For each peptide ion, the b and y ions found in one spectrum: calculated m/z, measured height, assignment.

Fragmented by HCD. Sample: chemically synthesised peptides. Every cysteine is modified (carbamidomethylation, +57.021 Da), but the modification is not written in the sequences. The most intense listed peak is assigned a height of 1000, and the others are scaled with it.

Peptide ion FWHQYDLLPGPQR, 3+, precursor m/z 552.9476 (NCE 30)
175.119, 30 "y1"
200.619, 20 "y3²⁺"
277.656, 380 "y5²⁺"
400.230, 60 "y3"
439.185, 50 "b6²⁺"
457.252, 170 "y4"
471.214, 40 "b3"
495.727, 20 "b7²⁺"
554.305, 1000 "y5"
599.273, 40 "b4"
667.389, 20 "y6"
762.336, 20 "b5"
877.363, 150 "b6"
990.447, 210 "b7"
1103.531, 20 "b8"

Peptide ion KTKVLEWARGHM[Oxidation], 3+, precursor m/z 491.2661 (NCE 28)
166.053, 724 "y1"
230.150, 197 "b2"
294.140, 26 "y5²⁺"
303.112, 26 "y2"
350.224, 26 "b6²⁺"
358.245, 26 "b3"
360.134, 39 "y3"
387.179, 276 "y6²⁺"
451.701, 79 "y7²⁺"
457.313, 13 "b4"
508.243, 224 "y8²⁺"
516.235, 132 "y4"
556.832, 26 "b9²⁺"
557.777, 250 "y9²⁺"
570.397, 13 "b5"
585.343, 26 "b10²⁺"
587.272, 145 "y5"
621.824, 618 "y10²⁺"
653.873, 540 "b11²⁺"
672.348, 1000 "y11²⁺"
699.440, 66 "b6"
773.351, 132 "y6"
902.394, 79 "y7"
1015.478, 79 "y8"
1114.546, 53 "y9"

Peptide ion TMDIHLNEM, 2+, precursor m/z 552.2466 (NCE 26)
150.058, 340 "y1"
233.095, 300 "b2"
279.101, 60 "y2"
348.122, 100 "b3"
393.144, 50 "y3"
413.200, 40 "b7²⁺"
477.721, 130 "b8²⁺"
501.723, 40 "y8²⁺"
598.265, 70 "b5"
643.287, 140 "y5"
711.349, 100 "b6"
756.371, 110 "y6"
825.392, 210 "b7"
871.398, 1000 "y7"
954.435, 350 "b8"
1002.438, 130 "y8"

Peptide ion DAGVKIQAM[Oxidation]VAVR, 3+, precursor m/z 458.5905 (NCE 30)
175.119, 676 "y1"
187.071, 865 "b2"
244.093, 324 "b3"
274.187, 162 "y2"
343.161, 81 "b4"
345.224, 757 "y3"
444.293, 919 "y4"
465.739, 54 "b9²⁺"
516.305, 784 "y9²⁺"
565.839, 81 "y10²⁺"
584.340, 81 "b6"
591.328, 351 "y5"
594.350, 1000 "y11²⁺"
662.365, 324 "y6"
712.399, 54 "b7"
783.436, 189 "b8"
790.424, 757 "y7"
903.508, 648 "y8"

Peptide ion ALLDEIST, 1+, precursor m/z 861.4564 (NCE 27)
185.128, 140 "b2"
207.098, 30 "y2"
298.213, 110 "b3"
320.182, 20 "y3"
413.239, 190 "b4"
449.224, 20 "y4"
542.282, 1000 "b5"
564.251, 10 "y5"
655.366, 310 "b6"
677.335, 20 "y6"
742.398, 90 "b7"

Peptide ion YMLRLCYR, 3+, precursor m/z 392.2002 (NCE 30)
175.119, 90 "y1"
338.182, 30 "y2"
384.203, 70 "y5²⁺"
440.745, 710 "y6²⁺"
498.213, 40 "y3"
506.265, 1000 "y7²⁺"
611.297, 110 "y4"
837.411, 20 "b6"

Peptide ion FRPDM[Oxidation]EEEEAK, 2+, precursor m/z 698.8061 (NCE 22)
147.113, 310 "y1"
218.150, 1000 "y2"
304.177, 270 "b2"
347.193, 170 "y3"
476.235, 200 "y4"
516.257, 450 "b4"
525.714, 50 "b8²⁺"
590.235, 180 "b9²⁺"
605.278, 130 "y5"
625.272, 50 "y10²⁺"
625.753, 170 "b10²⁺"
792.334, 140 "b6"
881.356, 350 "y7"
921.377, 130 "b7"
1050.420, 170 "b8"
1093.435, 280 "y9"
1179.462, 820 "b9"
1250.499, 360 "b10"

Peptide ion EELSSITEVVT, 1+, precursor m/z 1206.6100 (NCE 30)
219.134, 174 "y2"
259.092, 1000 "b2"
372.177, 756 "b3"
459.209, 570 "b4"
546.241, 372 "b5"
659.325, 360 "b6"
760.372, 256 "b7"
889.415, 302 "b8"
988.483, 279 "b9"

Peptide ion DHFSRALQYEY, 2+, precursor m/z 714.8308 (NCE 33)
182.081, 210 "y1"
253.093, 1000 "b2"
311.124, 40 "y2"
322.151, 40 "b5²⁺"
357.670, 70 "b6²⁺"
400.162, 190 "b3"
414.212, 120 "b7²⁺"
474.187, 40 "y3"
478.241, 990 "b8²⁺"
559.773, 230 "b9²⁺"
624.294, 180 "b10²⁺"
643.295, 70 "b5"
657.317, 40 "y10²⁺"
714.332, 180 "b6"
715.330, 100 "y5"
827.416, 320 "b7"
942.468, 40 "y7"
955.474, 590 "b8"
1029.500, 280 "y8"
1118.538, 130 "b9"
1176.568, 390 "y9"
1247.580, 60 "b10"

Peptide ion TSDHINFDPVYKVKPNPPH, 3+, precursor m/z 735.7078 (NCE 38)
156.077, 880 "y1"
253.130, 530 "y2"
350.182, 1000 "y3"
441.173, 440 "b4"
464.225, 40 "y4"
465.701, 70 "b8²⁺"
540.303, 30 "y9²⁺"
554.257, 200 "b5"
561.278, 170 "y5"
638.364, 30 "y11²⁺"
668.300, 190 "b6"
689.373, 110 "y6"
788.441, 70 "y7"
815.368, 80 "b7"
916.536, 60 "y8"
930.395, 390 "b8"
1027.448, 30 "b9"
1079.600, 120 "y9"
1126.516, 40 "b10"